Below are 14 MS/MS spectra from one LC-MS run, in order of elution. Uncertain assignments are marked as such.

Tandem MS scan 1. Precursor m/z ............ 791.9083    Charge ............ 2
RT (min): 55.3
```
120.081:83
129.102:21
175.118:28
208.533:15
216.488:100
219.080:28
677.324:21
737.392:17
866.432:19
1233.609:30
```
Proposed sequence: SMIVREESLAGFSR via the M+1 peak, high
Ions assigned: immonium F at 120.081 | y1 at 175.118 | b2 at 219.080 | y7 at 737.392 | y8 at 866.432 | y11-NH3 at 1233.609

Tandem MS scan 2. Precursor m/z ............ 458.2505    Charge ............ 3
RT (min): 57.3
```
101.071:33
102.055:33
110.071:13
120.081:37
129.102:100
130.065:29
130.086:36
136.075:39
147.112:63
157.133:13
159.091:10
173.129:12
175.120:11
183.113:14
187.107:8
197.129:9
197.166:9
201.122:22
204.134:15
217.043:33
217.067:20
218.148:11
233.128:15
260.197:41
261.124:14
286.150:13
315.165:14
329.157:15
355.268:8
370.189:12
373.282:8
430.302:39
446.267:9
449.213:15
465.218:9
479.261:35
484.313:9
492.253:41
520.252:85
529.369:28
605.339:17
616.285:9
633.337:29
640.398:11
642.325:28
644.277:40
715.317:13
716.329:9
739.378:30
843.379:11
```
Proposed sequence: DGRWEAQVGLIK via the M+1 peak, very high
Ions assigned: immonium Q at 101.071 | immonium E at 102.055 | y1-H2O at 129.102 | y1-NH3 at 130.086 | y1 at 147.112 | immonium W at 159.091 | y2 at 260.197 | b3 at 329.157 | y3-H2O at 355.268 | y3 at 373.282 | y4 at 430.302 | y5 at 529.369 | a5 at 616.285 | y6-NH3 at 640.398 | b5 at 644.277 | b6 at 715.317 | b7 at 843.379

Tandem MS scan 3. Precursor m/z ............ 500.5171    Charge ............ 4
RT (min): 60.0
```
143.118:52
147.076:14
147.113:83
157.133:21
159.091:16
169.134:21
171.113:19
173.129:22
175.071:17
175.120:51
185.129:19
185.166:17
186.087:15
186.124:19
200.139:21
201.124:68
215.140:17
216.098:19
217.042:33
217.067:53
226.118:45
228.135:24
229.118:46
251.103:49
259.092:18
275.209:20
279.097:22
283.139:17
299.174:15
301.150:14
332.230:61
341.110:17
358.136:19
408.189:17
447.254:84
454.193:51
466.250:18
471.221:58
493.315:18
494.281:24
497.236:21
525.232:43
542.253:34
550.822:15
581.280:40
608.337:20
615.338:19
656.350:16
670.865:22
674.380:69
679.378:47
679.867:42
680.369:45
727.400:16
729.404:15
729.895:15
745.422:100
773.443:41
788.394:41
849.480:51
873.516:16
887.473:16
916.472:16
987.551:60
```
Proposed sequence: N(+0.98)GANLAVEEINKAGGIDGKK, moderate; else NGAN(+0.98)LAVEEINKAGGIDGKK, very low
Ions assigned for the leading candidate: internal AV-CO at 143.118 | y1 at 147.113 | internal LA-CO at 157.133 | internal AV at 171.113 | internal LA at 185.129 | internal AN at 186.087 | internal GK at 186.124 | internal KA at 200.139 | internal VE-CO at 201.124 | a3 at 216.098 | internal NL at 228.135 | internal VE at 229.118 | internal EE at 259.092 | y2 at 275.209 | internal ANL at 299.174 | internal DGK at 301.150 | y3 at 332.230 | b4-NH3 at 341.110 | b4 at 358.136 | y4 at 447.254 | b5-NH3 at 454.193 | b5 at 471.221 | y10++ at 494.281 | b6-NH3 at 525.232 | b6 at 542.253 | y11++ at 550.822 | y12++ at 615.338 | y13-H2O++ at 670.865 | y7 at 674.380 | y13++ at 679.867 | y13++ isotope at 680.369 | y8-H2O at 727.400 | y14++ at 729.404 | y8 at 745.422 | y9 at 873.516 | y10 at 987.551

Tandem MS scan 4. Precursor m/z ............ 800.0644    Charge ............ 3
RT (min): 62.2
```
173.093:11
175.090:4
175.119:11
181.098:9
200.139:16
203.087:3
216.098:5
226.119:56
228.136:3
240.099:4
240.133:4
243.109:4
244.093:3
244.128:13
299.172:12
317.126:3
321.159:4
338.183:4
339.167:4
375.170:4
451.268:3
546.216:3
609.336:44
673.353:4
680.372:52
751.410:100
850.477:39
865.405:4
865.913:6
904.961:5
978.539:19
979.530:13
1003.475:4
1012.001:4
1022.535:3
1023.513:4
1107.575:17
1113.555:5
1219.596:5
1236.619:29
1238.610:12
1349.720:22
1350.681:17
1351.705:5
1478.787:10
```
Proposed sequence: ATAMNTSNEKIEEQVAAGTLYR via the M+1 peak, high; else ATAMNTSN(+0.98)EKIEEQVAAGTLYR, very low
Ions assigned for the leading candidate: b2 at 173.093 | internal AM-CO at 175.090 | y1 at 175.119 | internal QV-CO at 200.139 | internal AM at 203.087 | internal NT at 216.098 | b3-H2O at 226.119 | internal QV at 228.136 | internal NE at 244.093 | b3 at 244.128 | internal QVA at 299.172 | internal AMN at 317.126 | y2-NH3 at 321.159 | y2 at 338.183 | b4 at 375.170 | y3 at 451.268 | y5 at 609.336 | y6 at 680.372 | y7 at 751.410 | y8 at 850.477 | y9 at 978.539 | y18++ at 1012.001 | y10 at 1107.575 | y11-NH3 at 1219.596 | y11 at 1236.619 | y12 at 1349.720

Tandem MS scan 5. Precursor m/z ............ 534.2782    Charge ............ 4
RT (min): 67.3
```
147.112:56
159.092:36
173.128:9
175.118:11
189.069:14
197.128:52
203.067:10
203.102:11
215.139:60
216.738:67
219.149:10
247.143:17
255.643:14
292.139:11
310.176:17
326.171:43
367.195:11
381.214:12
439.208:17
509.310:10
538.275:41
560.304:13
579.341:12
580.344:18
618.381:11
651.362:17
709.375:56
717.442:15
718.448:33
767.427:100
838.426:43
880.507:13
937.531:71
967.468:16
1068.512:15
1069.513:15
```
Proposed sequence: EITPGHFVLATEEEAKAYK via the M+1 peak, very high
Ions assigned: y1 at 147.112 | a2 at 215.139 | internal PGH at 292.139 | y2 at 310.176 | b3-H2O at 326.171 | y3 at 381.214 | internal PGHF at 439.208 | y4 at 509.310 | internal PGHFV at 538.275 | y5 at 580.344 | internal PGHFVL at 651.362 | y6 at 709.375 | y7 at 838.426 | y8 at 967.468 | y9 at 1068.512 | y9 isotope at 1069.513

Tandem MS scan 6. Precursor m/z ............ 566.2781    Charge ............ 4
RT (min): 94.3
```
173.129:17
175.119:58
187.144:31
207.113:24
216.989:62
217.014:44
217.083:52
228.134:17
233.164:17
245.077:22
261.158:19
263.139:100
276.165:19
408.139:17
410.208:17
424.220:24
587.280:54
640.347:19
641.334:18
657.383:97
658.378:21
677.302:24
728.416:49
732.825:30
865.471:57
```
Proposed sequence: DEYMQMLASIDVHAPAKWR via the M+1 peak, high
Ions assigned: y1 at 175.119 | a2 at 217.083 | b2 at 245.077 | b3 at 408.139 | y11++ at 640.347 | y5 at 657.383 | y6 at 728.416 | y7 at 865.471

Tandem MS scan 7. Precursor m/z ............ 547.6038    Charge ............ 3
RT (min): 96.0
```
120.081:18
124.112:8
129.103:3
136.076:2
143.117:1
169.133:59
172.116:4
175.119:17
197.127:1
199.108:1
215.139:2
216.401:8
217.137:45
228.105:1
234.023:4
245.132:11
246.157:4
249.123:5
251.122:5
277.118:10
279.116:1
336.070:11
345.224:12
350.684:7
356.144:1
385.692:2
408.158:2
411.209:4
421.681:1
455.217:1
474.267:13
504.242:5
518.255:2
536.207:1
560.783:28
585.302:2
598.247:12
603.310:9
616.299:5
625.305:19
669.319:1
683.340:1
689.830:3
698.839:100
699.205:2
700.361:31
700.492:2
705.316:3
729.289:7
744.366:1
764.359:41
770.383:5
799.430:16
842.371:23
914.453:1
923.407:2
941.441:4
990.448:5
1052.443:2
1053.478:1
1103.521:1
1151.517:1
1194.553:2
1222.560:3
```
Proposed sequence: IMFEIADVPEEVAR and a sodium ion in place of a proton (+21.982 Da), position not fixed by the fragments, high
Ions assigned: immonium F at 120.081 | internal VP-CO at 169.133 | y1 at 175.119 | internal VP at 197.127 | a2 at 217.137 | b2 at 245.132 | y2 at 246.157 | internal FE-CO at 249.123 | internal MF-CO at 251.122 | internal FE at 277.118 | internal MF at 279.116 | y3 at 345.224 | y6++ at 350.684 | internal PEE at 356.144 | internal MFE at 408.158 | y4 at 474.267 | y9++ at 504.242 | y10++ at 560.783 | y5-H2O at 585.302 | y5 at 603.310 | y11-H2O++ at 616.299 | y11++ at 625.305 | y6-NH3 at 683.340 | y12-H2O++ at 689.830 | y12++ at 698.839 | y6 at 700.361 | y13++ at 764.359 | y7 at 799.430 | b7 at 842.371 | b8 at 941.441 | y9-NH3 at 990.448

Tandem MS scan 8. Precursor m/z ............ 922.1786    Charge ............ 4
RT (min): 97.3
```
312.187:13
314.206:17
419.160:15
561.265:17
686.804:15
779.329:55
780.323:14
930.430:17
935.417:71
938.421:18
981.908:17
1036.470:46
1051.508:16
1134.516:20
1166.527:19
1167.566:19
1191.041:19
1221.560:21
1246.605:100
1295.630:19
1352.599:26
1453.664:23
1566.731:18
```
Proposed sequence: NEDGYENNKTPDEQTNLLVTYPLTGVSMAEADR via the M+1 peak, low
Ions assigned: internal PLT at 312.187 | internal LVT at 314.206 | y5 at 561.265 | y7 at 779.329 | y9 at 935.417 | b17++ at 981.908 | y10 at 1036.470 | y12 at 1246.605 | b26++ at 1453.664

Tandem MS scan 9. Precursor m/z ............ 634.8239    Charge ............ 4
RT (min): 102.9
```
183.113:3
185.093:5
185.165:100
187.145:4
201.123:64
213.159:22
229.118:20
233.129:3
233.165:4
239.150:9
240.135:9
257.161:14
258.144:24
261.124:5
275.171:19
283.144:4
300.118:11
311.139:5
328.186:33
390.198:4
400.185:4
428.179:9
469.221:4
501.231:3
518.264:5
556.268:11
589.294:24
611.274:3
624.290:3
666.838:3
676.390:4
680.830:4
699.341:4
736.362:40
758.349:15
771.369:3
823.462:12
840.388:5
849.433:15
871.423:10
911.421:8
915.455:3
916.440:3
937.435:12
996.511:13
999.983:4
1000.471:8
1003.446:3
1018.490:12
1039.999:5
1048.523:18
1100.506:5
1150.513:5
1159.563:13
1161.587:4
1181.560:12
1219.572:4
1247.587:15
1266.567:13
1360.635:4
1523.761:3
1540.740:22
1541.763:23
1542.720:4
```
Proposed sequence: not identified

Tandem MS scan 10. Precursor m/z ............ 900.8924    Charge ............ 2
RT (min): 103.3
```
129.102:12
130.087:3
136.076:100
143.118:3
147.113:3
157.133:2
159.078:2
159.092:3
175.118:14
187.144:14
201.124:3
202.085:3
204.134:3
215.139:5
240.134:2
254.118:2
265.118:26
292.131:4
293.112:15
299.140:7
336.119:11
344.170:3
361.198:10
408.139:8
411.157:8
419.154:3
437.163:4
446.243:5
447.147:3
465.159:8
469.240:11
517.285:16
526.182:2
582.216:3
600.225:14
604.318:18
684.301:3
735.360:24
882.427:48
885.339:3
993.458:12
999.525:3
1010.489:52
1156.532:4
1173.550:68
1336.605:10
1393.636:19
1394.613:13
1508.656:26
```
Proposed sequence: YEN(+0.98)GYYQFMSGVWR, very high
Ions assigned: immonium Y at 136.076 | immonium W at 159.092 | y1 at 175.118 | a2 at 265.118 | internal YQ at 292.131 | b2 at 293.112 | internal N(+0.98)GY at 336.119 | y2-NH3 at 344.170 | y2 at 361.198 | b3 at 408.139 | a4 at 437.163 | b4-H2O at 447.147 | b4 at 465.159 | y4 at 517.285 | y5 at 604.318 | y6 at 735.360 | y7 at 882.427 | y8-NH3 at 993.458 | y8 at 1010.489 | y9-NH3 at 1156.532 | y9 at 1173.550 | y10 at 1336.605 | y11 at 1393.636 | y12 at 1508.656

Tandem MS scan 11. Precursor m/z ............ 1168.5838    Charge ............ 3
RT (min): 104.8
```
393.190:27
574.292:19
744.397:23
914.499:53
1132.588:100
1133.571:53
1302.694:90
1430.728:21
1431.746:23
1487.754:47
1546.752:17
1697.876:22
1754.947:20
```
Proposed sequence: TPGHPEYGHTVGVDVTTGPLGQGISMAVGLAQAER via the M+1 peak, high
Ions assigned: b4 at 393.190 | y5 at 574.292 | y7 at 744.397 | y9 at 914.499 | y11 at 1132.588 | y13 at 1302.694 | y14 at 1430.728 | y15 at 1487.754 | b15 at 1546.752 | y17 at 1697.876 | y18 at 1754.947

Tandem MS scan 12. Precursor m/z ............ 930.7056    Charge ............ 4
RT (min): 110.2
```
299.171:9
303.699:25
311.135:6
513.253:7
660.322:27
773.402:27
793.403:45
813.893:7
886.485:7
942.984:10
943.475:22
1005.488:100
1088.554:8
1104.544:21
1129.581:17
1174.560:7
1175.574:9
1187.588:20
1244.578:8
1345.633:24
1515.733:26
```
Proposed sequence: GFVQGMTHFSVGEEAASVGAIQGLTDQDIIFSNHR via the M+1 peak, high
Ions assigned: internal IQG at 299.171 | y4 at 513.253 | y5 at 660.322 | y6 at 773.402 | y14-NH3++ at 813.893 | y7 at 886.485 | y17++ at 942.984 | y9 at 1129.581 | b24++ at 1187.588 | y10 at 1244.578 | y11 at 1345.633 | y13 at 1515.733

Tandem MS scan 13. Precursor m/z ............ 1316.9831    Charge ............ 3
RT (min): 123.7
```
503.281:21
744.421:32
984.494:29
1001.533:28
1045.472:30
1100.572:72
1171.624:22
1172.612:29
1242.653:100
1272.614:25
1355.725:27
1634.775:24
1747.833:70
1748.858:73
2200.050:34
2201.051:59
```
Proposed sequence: KGGVMAC(+57.02)NQVGGLSGAFIPVSEDEGMIAAVQEGALNLEK via the M+2 peak, low
Ions assigned: y4 at 503.281 | y7 at 744.421 | y9-NH3 at 984.494 | y9 at 1001.533 | b10 at 1045.472 | y10 at 1100.572 | y11 at 1171.624 | y12 at 1242.653 | b13 at 1272.614 | y13 at 1355.725 | b17 at 1634.775 | b18 at 1747.833 | y21 at 2200.050 | y21 isotope at 2201.051

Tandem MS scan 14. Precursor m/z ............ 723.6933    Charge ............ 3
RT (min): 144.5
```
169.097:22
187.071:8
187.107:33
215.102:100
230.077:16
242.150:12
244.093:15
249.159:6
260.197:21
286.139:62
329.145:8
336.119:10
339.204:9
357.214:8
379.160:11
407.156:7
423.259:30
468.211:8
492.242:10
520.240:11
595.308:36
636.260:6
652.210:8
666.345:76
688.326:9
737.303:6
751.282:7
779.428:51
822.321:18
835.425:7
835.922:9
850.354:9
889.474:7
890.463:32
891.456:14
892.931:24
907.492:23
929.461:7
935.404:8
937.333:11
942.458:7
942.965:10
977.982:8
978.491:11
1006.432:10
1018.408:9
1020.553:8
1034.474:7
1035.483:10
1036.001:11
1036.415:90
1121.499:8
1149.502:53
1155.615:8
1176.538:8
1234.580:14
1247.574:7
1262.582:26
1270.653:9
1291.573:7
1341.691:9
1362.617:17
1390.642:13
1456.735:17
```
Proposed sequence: VDAVDNVDADLLQIAGDYLK, carrying a sodium ion in place of a proton (+21.982 Da) at an undetermined site, high
Ions assigned: internal DA at 187.071 | a2 at 187.107 | b2 at 215.102 | internal DN at 230.077 | internal LQ at 242.150 | internal AGD at 244.093 | y2 at 260.197 | b3 at 286.139 | internal VDN at 329.145 | internal GDY at 336.119 | internal AGDY at 407.156 | y3 at 423.259 | internal D(+21.98)LLQ at 492.242 | y5 at 595.308 | y6 at 666.345 | y7 at 779.428 | y15++ at 835.425 | y15++ isotope at 835.922 | y8-H2O at 889.474 | y8-NH3 at 890.463 | y16++ at 892.931 | y8 at 907.492 | y17++ at 942.458 | y17++ isotope at 942.965 | y18++ at 977.982 | y18++ isotope at 978.491 | b10-H2O at 1018.408 | b10 at 1036.415 | a11 at 1121.499 | b11 at 1149.502 | b12 at 1262.582 | y11 at 1270.653 | y12 at 1341.691 | b13 at 1390.642 | y13 at 1456.735

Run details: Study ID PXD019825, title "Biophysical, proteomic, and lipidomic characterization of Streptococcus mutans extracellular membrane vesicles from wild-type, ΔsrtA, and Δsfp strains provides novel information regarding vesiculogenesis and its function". Species sampled: Streptococcus mutans serotype C. Recorded for this sample: material: cytoplasmic membrane; medium: Terleckyj defined medium; genotype: srtA deletion. Peptides were produced with trypsin as the protease. Analysis was carried out on Q Exactive HF.